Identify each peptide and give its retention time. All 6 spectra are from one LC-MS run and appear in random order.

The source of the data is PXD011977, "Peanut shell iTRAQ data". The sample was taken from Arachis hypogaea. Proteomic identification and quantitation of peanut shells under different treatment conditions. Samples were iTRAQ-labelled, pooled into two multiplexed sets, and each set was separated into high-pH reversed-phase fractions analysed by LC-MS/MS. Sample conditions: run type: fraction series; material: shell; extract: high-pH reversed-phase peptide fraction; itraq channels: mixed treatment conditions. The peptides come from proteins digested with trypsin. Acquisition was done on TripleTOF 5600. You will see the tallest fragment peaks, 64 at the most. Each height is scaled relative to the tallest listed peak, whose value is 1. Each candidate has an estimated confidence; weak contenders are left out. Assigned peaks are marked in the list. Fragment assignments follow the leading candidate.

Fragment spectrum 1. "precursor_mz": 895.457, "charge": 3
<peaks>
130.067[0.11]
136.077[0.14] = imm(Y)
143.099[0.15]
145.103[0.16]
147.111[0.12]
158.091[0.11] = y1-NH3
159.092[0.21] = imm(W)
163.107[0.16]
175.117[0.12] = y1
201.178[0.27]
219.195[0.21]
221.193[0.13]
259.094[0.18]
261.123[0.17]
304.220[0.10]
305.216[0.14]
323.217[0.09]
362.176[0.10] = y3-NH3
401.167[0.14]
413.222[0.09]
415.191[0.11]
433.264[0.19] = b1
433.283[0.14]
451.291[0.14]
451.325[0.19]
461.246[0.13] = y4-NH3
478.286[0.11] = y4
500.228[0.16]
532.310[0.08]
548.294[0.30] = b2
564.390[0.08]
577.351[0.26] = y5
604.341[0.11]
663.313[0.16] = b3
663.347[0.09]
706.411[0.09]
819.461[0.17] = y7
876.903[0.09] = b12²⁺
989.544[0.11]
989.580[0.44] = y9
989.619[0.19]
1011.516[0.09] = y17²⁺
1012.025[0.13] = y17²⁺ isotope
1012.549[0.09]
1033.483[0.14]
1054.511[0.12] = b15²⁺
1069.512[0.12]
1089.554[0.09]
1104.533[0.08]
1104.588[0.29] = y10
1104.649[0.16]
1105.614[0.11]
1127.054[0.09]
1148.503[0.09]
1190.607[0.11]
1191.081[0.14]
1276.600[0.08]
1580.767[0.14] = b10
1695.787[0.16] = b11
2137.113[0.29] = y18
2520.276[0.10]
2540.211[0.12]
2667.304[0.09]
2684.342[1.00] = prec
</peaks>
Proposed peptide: [+304.2054]-QN[+0.9840]DWTRPYVDDGLIEVVGFR - firm, 98%
RT: 45.8 min

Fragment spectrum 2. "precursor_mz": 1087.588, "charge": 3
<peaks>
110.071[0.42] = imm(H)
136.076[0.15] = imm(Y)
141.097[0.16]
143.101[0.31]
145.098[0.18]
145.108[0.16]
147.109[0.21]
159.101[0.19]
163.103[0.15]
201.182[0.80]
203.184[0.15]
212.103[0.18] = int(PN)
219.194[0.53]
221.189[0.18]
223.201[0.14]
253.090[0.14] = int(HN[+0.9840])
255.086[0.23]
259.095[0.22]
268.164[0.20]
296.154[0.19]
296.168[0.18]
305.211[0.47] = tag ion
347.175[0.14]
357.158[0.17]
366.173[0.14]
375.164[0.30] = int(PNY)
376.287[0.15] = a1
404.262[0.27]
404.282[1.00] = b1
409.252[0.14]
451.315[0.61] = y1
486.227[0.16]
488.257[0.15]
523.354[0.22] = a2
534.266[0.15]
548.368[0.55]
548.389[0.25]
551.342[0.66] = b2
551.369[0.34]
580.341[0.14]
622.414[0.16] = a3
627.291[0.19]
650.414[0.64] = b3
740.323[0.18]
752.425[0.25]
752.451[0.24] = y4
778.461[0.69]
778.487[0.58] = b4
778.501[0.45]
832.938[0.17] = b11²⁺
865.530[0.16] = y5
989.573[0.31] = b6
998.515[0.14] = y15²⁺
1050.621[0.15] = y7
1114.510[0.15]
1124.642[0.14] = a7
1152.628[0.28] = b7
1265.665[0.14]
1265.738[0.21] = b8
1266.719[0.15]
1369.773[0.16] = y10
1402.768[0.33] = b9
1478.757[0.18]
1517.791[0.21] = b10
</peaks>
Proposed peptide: [+304.2054]-VFVQPNYLHN[+0.9840]FVQATFNALTAEK[+304.2054] - good, 95%
RT: 56.4 min

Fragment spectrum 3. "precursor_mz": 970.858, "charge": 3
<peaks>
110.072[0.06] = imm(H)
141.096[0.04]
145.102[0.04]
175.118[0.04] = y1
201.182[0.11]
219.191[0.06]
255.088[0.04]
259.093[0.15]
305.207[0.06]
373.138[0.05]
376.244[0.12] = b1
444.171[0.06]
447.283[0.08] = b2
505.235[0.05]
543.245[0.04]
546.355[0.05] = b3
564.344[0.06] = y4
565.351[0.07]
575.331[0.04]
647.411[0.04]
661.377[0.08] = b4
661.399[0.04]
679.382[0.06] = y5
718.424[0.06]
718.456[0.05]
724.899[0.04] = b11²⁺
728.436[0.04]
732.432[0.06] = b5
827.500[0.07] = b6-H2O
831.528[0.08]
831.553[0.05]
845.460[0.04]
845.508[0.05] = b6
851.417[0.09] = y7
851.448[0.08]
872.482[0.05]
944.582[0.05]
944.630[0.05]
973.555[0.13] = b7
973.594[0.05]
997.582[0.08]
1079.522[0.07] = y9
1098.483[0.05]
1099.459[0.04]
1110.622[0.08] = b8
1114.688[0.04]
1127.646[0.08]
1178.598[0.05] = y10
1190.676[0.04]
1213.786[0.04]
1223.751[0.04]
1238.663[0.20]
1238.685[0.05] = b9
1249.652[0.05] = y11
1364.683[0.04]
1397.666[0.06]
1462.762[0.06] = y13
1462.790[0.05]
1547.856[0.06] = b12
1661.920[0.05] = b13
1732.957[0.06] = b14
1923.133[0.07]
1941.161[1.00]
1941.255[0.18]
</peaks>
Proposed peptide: [+304.2054]-AAVN[+0.9840]ALQHQPIVNAVIDGDDIIYR - firm, 99%
RT: 45.6 min

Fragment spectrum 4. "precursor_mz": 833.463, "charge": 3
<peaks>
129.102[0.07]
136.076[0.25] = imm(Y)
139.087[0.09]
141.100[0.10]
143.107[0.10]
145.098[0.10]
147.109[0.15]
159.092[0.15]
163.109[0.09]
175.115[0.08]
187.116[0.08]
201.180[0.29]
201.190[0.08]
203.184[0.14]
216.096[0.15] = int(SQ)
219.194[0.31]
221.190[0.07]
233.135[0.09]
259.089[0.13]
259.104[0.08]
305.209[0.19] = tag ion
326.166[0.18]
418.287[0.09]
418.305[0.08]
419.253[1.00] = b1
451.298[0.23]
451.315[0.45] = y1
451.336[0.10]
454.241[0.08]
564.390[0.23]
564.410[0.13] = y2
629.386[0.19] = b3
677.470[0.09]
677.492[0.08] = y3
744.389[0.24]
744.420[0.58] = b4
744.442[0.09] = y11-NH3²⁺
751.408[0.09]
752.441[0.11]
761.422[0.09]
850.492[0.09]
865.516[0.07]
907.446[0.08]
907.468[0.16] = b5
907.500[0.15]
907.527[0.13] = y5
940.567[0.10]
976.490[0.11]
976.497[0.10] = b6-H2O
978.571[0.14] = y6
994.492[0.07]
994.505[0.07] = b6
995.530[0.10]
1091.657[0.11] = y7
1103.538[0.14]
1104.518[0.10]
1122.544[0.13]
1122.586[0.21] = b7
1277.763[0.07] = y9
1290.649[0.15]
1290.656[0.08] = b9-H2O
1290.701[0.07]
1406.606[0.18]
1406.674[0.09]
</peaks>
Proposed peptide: [+304.2054]-NPLN[+0.9840]YSQVSVLADDILK[+304.2054] - firm, 99%
RT: 52.2 min

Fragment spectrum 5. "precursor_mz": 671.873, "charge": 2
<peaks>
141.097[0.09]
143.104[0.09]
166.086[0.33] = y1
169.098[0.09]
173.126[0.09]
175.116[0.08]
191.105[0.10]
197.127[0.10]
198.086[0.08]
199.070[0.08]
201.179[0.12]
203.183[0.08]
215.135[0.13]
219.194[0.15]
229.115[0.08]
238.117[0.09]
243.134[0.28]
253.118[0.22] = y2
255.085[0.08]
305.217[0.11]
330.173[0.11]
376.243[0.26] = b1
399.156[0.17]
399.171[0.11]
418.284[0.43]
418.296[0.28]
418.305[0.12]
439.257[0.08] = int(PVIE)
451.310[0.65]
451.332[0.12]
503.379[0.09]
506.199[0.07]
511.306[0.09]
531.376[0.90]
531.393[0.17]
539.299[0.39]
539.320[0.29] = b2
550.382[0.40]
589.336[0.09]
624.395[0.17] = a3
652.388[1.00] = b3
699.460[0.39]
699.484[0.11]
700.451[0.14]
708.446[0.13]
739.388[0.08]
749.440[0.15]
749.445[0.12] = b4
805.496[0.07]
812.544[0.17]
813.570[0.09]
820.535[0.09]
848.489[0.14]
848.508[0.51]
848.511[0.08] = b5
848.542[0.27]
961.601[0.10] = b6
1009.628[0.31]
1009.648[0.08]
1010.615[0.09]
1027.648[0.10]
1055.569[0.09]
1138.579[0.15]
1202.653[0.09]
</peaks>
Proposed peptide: [+304.2054]-AYLPVIESF - firm, 99%
RT: 50.9 min

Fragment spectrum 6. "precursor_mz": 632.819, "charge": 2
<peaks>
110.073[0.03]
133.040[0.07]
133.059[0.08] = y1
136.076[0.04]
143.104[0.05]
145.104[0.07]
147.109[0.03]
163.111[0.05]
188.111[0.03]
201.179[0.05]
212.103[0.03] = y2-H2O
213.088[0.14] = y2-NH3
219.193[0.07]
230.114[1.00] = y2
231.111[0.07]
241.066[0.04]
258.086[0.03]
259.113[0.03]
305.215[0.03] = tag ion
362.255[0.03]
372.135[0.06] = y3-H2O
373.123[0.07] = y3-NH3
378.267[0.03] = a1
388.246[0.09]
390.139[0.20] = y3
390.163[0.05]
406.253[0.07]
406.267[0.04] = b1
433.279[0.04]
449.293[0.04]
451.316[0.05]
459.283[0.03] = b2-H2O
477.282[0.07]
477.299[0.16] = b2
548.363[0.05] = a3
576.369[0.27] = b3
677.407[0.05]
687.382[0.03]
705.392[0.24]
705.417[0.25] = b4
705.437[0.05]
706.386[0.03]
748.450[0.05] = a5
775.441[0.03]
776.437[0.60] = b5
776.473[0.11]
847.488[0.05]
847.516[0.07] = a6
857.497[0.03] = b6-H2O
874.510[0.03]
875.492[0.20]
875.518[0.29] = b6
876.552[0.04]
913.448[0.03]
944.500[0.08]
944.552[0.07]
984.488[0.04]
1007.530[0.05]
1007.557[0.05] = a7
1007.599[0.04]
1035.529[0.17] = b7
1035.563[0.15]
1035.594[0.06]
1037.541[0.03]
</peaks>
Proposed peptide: [+304.2054]-TAVEAVC[+57.0215]PN - firm, 99%
RT: 9.5 min